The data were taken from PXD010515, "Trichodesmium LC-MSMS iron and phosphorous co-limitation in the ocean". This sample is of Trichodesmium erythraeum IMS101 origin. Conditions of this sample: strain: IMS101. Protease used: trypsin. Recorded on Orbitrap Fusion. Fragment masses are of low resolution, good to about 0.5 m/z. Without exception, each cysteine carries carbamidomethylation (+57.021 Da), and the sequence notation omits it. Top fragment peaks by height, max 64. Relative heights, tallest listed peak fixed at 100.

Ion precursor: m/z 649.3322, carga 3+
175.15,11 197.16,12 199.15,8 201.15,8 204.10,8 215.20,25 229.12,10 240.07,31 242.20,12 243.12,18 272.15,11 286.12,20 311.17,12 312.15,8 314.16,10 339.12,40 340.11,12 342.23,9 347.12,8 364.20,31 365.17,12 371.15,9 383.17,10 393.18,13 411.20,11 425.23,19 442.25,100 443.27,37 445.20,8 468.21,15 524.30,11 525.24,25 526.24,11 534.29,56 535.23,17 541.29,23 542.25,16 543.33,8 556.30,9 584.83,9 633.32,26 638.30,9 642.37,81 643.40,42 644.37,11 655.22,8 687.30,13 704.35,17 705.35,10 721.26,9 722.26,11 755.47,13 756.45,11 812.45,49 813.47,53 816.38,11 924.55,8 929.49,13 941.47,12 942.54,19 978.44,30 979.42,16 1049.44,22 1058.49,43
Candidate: EIVSLINQAGGCAVGLCGK
Confidence: 0.99
Modified residues: only the fixed ones
Precursor error: -0.7 ppm
Intensity explained: 29%
Bond coverage: 10 of 18
Source protein: Acetylglutamate kinase (argB, Q116Q9)
Organism: Trichodesmium erythraeum
Stretches of unproven order: E1-I2, S4-I6, N7-Q8, G10-C12, G15-L16, G18-K19
Annotation:
534.29	y5
364.20	y3
978.44	y10
633.32	y6
525.24	y11++
215.20	a2 or b4++
1049.44	y11
243.12	b2
704.35	y7
535.23	y5 M+1
979.42	y10 M+1
687.30	y7-NH3
524.30	b5-H2O
411.20	b4-H2O
314.16	a3
342.23	b3
347.12	y3-NH3
655.22	b6
204.10	y2